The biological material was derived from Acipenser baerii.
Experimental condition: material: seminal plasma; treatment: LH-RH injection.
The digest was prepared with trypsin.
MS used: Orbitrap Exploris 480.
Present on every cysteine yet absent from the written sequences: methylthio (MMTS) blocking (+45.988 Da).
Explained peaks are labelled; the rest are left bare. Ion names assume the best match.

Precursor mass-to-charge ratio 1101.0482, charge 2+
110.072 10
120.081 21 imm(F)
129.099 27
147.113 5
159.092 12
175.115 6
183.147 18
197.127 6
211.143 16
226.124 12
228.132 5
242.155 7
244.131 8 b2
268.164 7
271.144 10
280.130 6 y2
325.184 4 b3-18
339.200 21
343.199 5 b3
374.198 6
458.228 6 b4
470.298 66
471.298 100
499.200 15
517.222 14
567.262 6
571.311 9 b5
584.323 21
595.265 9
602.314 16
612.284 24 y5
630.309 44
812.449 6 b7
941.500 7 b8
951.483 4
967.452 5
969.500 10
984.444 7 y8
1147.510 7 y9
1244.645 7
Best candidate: N[+0.9840]KVDLIQELYKEDQGFFN
Estimated confidence: 98%
Could also be: -
Modified residues: deamidation on N1 | Protein: Fetuin-B-like (FETUB, A0AAD8DF72) | Position in protein: 387-404 | Order not shown by the fragments: N1-K2, I6-Q7, K11-D13, Q14-F16, F17-N18